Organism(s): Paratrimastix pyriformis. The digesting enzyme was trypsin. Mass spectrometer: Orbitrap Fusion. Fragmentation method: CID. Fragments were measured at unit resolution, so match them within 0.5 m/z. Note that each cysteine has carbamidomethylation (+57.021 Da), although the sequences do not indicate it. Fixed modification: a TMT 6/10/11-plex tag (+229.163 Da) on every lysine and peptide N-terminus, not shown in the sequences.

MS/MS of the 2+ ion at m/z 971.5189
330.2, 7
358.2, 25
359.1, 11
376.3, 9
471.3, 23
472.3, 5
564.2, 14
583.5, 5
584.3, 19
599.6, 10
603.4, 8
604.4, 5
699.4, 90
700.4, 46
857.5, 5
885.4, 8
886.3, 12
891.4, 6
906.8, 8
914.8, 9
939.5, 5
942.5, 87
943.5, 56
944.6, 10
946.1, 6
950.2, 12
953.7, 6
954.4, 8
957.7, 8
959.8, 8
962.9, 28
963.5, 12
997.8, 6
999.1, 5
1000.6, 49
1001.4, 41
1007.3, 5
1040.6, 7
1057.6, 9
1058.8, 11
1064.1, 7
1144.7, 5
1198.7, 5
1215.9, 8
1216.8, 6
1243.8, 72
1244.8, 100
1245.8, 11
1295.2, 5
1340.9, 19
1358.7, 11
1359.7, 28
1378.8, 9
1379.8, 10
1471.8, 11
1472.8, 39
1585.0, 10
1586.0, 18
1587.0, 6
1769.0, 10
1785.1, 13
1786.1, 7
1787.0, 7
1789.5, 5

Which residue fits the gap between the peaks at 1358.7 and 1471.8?
Delta = 113.1; match: leucine or isoleucine (L/I) (residue mass 113.1).

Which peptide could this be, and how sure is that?
1. QLLDWDGSAYYILR | secure, 99%

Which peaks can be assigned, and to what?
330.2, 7 a1
358.2, 25 b1
359.1, 11 unassigned
376.3, 9 unassigned
471.3, 23 b2
472.3, 5 b2+i
564.2, 14 y4
583.5, 5 unassigned
584.3, 19 b3
599.6, 10 unassigned
603.4, 8 unassigned
604.4, 5 unassigned
699.4, 90 b4
700.4, 46 b4+i
857.5, 5 a5
885.4, 8 unassigned
886.3, 12 unassigned
891.4, 6 unassigned
906.8, 8 unassigned
914.8, 9 unassigned
939.5, 5 unassigned
942.5, 87 y8
943.5, 56 y8+i
944.6, 10 unassigned
946.1, 6 unassigned
950.2, 12 unassigned
953.7, 6 unassigned
954.4, 8 unassigned
957.7, 8 unassigned
959.8, 8 unassigned
962.9, 28 prec-H2O^2
963.5, 12 prec-NH3^2
997.8, 6 unassigned
999.1, 5 unassigned
1000.6, 49 b6
1001.4, 41 unassigned
1007.3, 5 unassigned
1040.6, 7 unassigned
1057.6, 9 y9 or b7
1058.8, 11 unassigned
1064.1, 7 unassigned
1144.7, 5 b8
1198.7, 5 b9-NH3
1215.9, 8 b9
1216.8, 6 b9+i
1243.8, 72 y10
1244.8, 100 unassigned
1245.8, 11 unassigned
1295.2, 5 unassigned
1340.9, 19 unassigned
1358.7, 11 y11
1359.7, 28 unassigned
1378.8, 9 b10
1379.8, 10 unassigned
1471.8, 11 y12
1472.8, 39 unassigned
1585.0, 10 y13
1586.0, 18 unassigned
1587.0, 6 unassigned
1769.0, 10 unassigned
1785.1, 13 unassigned
1786.1, 7 unassigned
1787.0, 7 unassigned
1789.5, 5 unassigned

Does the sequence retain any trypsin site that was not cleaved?
Missed cleavages: none.

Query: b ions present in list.
b1, b2, b3, b4, b6, b8, b9 and b10.

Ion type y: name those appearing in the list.
y4, y8, y10, y11, y12 and y13.

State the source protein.
beta-N-acetylhexosaminidase (PAPYR_883, A0ABQ8UT37), residues 453 to 466.